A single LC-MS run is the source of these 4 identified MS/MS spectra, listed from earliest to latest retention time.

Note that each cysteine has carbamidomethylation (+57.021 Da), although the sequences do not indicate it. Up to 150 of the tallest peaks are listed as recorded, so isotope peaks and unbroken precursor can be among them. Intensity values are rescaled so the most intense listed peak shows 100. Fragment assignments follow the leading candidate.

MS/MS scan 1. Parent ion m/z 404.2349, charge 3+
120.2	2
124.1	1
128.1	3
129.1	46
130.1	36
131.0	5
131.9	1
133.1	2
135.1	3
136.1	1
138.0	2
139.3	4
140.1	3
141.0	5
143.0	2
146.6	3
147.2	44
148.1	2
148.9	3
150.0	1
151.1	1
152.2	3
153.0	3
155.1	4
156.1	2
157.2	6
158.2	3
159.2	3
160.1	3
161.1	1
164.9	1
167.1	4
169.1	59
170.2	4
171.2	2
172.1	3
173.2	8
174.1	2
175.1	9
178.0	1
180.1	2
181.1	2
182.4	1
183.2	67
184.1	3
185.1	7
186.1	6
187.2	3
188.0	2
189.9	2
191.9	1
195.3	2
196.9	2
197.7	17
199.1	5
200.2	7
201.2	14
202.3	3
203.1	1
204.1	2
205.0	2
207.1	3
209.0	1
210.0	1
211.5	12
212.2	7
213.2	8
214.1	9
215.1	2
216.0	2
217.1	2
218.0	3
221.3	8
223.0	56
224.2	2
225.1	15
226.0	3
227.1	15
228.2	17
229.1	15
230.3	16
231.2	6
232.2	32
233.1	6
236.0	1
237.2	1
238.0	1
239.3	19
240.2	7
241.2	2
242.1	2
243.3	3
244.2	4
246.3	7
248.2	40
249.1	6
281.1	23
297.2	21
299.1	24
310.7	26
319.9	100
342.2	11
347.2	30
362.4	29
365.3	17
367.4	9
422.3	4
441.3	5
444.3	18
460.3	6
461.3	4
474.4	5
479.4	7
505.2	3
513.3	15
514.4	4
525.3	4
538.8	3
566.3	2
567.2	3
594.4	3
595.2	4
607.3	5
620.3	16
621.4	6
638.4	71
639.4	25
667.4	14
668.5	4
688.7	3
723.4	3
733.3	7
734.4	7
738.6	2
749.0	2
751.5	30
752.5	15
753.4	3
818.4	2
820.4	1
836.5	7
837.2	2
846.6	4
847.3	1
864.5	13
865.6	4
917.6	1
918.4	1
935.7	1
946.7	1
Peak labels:
m/z 147.2: y1
m/z 248.2: y2
m/z 460.3: y4
m/z 228.2: b2
m/z 365.3: b3
m/z 183.2: b3^2+
m/z 422.3: b4
m/z 638.4: b6
m/z 319.9: b6^2+
m/z 751.5: b7
m/z 864.5: b8
m/z 620.3: b6-H2O
m/z 310.7: b6-H2O^2+
m/z 367.4: b7-H2O^2+
m/z 200.2: a2
m/z 129.1: y1-H2O or a1
m/z 347.2: y3 or b3-H2O
m/z 621.4: b6-H2O isotope
m/z 639.4: b6 isotope
m/z 752.5: b7 isotope
m/z 865.6: b8 isotope
Sequence: RAHGTDIIVTK (0.99)
Theoretical neutral mass: 1209.6830 Da | Share of listed intensity explained: 42% | Cleavages seen: 8 of 10 | Source protein: UPF0336 protein MSMEG_1340 (MSMEG_1340, A0QS40)

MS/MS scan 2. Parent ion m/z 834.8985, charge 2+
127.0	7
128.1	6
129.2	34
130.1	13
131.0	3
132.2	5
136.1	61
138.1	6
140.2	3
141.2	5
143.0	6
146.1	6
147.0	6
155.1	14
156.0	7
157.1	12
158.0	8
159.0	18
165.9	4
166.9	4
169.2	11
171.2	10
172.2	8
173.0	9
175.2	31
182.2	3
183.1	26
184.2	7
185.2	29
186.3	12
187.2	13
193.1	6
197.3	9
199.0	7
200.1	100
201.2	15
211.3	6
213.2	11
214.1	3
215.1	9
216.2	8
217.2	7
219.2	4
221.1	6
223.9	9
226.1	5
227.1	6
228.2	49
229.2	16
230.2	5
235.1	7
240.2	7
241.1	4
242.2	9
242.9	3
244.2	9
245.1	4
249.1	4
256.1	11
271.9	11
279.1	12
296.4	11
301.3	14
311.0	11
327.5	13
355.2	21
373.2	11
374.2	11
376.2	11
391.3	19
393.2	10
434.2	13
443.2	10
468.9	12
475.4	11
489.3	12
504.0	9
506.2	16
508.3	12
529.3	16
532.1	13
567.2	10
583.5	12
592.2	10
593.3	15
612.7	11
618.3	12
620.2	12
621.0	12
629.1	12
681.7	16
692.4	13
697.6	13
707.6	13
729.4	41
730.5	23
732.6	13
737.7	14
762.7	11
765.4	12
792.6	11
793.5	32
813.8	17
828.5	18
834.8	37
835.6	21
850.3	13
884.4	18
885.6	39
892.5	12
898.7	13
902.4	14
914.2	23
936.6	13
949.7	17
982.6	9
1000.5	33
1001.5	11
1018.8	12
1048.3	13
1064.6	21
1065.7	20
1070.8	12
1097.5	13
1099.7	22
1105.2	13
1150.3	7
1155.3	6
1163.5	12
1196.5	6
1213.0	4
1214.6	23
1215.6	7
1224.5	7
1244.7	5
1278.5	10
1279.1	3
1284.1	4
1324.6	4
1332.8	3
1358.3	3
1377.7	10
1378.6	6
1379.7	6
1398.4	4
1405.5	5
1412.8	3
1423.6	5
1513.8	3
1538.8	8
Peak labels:
m/z 175.2: y1
m/z 393.2: y3
m/z 593.3: y5
m/z 692.4: y6
m/z 793.5: y7
m/z 892.5: y8
m/z 475.4: y9^2+
m/z 1064.6: y10
m/z 1163.5: y11
m/z 228.2: b2
m/z 391.3: b3
m/z 506.2: b4
m/z 1423.6: y13-H2O
m/z 211.3: b2-NH3
m/z 373.2: b3-H2O
m/z 374.2: b3-NH3
m/z 489.3: b4-NH3
m/z 200.1: a2
m/z 136.1: immonium Y
Sequence: NLYDVDGVTVAEAM[+15.9949]R (0.99)
Theoretical neutral mass: 1667.7825 Da | Share of listed intensity explained: 23% | Cleavages seen: 11 of 14 | Source protein: N-carbamoyl-L-amino acid hydrolase (MSMEG_1180, A0QRN4)

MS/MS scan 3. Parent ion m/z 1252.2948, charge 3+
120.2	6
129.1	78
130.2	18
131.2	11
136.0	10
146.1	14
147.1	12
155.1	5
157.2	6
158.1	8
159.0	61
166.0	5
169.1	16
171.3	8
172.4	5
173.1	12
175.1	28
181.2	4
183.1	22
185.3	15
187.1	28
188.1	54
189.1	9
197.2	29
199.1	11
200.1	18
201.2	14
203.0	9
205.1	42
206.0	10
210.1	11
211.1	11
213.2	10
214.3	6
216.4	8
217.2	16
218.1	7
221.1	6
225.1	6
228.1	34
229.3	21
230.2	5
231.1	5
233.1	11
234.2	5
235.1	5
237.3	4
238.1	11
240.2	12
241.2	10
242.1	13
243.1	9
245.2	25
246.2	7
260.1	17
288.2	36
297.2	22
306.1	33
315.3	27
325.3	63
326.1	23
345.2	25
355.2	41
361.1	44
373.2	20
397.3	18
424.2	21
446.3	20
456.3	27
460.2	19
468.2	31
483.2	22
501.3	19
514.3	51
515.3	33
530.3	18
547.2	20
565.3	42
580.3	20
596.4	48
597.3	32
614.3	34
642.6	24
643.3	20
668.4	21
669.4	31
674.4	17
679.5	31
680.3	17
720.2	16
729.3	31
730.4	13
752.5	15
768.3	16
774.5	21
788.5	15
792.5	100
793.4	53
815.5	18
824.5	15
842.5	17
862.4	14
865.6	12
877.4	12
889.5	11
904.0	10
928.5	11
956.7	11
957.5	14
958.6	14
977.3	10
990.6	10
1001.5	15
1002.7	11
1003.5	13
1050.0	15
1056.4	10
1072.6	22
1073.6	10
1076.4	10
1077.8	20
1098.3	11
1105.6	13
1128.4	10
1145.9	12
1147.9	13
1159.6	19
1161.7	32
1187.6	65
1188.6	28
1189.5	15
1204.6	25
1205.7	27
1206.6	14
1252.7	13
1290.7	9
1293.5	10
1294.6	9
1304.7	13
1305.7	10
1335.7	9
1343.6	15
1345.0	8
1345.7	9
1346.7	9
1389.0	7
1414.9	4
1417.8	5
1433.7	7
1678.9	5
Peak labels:
m/z 205.1: y1
m/z 306.1: y2
m/z 565.3: y5
m/z 1433.7: y15
m/z 373.2: b4
m/z 501.3: b5
m/z 614.3: b6
m/z 729.3: b7
m/z 842.5: b8
m/z 957.5: b9
m/z 1072.6: b10
m/z 1187.6: b11
m/z 1161.7: b22^2+
m/z 460.2: y4-H2O
m/z 547.2: y5-H2O
m/z 862.4: y8-H2O
m/z 169.1: b2-H2O
m/z 355.2: b4-H2O
m/z 483.2: b5-H2O
m/z 596.4: b6-H2O
m/z 187.1: b2 or y1-H2O
m/z 345.2: y3-H2O or a4
m/z 120.2: immonium F
m/z 159.0: immonium W
m/z 730.4: b7 isotope
m/z 1073.6: b10 isotope
m/z 1188.6: b11 isotope
Sequence: SVGEKLDIDDDPFVPVKPGTVIPIGGASADTVSDGTW (0.90)
Theoretical neutral mass: 3753.8625 Da | Share of listed intensity explained: 26% | Cleavages seen: 12 of 36 | Source protein: Integral membrane protein (MSMEI_6600, I7GG50)

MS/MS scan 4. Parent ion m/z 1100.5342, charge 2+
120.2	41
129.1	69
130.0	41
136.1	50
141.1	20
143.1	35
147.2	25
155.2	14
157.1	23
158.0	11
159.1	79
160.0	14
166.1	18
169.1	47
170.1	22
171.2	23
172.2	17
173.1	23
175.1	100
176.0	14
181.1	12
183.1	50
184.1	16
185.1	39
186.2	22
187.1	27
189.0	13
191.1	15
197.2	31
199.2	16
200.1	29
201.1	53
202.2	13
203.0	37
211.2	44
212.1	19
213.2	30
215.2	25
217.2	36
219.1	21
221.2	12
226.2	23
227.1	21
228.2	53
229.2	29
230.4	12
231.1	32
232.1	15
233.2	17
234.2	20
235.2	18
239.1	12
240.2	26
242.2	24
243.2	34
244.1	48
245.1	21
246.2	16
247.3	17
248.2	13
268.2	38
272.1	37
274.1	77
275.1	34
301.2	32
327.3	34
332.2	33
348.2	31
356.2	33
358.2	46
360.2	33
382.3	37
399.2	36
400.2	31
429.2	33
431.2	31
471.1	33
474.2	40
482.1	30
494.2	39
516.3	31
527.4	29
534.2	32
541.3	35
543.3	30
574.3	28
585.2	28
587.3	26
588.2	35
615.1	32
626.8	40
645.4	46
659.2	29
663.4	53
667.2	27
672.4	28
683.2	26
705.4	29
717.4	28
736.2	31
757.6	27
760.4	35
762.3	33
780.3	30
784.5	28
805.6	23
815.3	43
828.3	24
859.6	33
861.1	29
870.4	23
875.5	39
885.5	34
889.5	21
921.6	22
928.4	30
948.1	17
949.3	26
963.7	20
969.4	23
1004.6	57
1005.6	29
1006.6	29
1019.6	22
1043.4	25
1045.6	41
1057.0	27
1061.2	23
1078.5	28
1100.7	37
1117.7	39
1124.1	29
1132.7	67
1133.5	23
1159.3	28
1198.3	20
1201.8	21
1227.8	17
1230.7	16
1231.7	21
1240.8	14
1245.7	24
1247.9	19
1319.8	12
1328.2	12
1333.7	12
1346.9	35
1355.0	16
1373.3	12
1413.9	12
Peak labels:
m/z 175.1: y1
m/z 574.3: y4
m/z 645.4: y5
m/z 760.4: y6
m/z 859.6: y7
m/z 1045.6: y8
m/z 1132.7: y9
m/z 1245.7: y10
m/z 1346.9: y11
m/z 861.1: y14^2+
m/z 219.1: b2
m/z 157.1: y1-H2O
m/z 201.1: b2-H2O
m/z 348.2: b3-H2O
m/z 191.1: a2
m/z 159.1: immonium W
m/z 1133.5: y9 isotope
Sequence: FAFNSWTTLSWVDANVWR (0.90)
Theoretical neutral mass: 2199.0538 Da | Share of listed intensity explained: 16% | Cleavages seen: 11 of 17 | Source protein: Methyltransferase, UbiE/COQ5 family protein (MSMEG_1049, A0QRA8)

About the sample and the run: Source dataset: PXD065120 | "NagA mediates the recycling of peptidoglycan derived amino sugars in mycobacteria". The sample was obtained from Mycolicibacterium smegmatis. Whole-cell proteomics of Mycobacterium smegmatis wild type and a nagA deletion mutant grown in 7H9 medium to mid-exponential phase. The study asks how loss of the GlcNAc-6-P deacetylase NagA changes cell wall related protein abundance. Proteolysis: trypsin. Mass spectrometer used: Orbitrap Fusion. Fragment masses are of low resolution, good to about 0.5 m/z.